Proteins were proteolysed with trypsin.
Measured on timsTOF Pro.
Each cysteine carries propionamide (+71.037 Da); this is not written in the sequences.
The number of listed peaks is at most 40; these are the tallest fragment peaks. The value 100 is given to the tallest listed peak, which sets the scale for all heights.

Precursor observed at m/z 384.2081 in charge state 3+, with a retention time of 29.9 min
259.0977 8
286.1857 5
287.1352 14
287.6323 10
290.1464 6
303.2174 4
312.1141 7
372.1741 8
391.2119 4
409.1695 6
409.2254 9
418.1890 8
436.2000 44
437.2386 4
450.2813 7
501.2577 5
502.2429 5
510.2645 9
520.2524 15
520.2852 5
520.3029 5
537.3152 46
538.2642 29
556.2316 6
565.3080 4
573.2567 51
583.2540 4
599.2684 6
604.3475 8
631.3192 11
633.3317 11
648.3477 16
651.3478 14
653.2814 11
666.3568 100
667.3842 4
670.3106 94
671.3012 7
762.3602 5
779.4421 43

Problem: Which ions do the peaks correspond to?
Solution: 303.2174 [y2 +RK]; 450.2813 [y3 +F]; 537.3152 [y4 +S]; 666.3568 [y5 +E]; 779.4421 [y6 +I]; 372.1741 [b3 +LEE]; 286.1857 [y2-NH3]; 520.2852 [y4-NH3]; 648.3477 [y5-H2O]; 510.2645 [y8-H2O^2]; 391.2119 [int. SFR]; 520.2524 [int. ESFR]

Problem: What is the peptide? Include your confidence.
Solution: LEEIESFRK, very strong, 99%

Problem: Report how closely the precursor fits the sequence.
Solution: The calculated m/z is 384.2083, so the error is -0.4 ppm.

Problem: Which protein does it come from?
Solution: ERC protein 2 (ERC2, O15083), residues 612 to 620.

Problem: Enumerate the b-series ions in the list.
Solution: b3.

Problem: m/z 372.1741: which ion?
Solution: m/z: 372.1741 | Ion: b3 | Description: the first 3 residues (LEE), charge 1+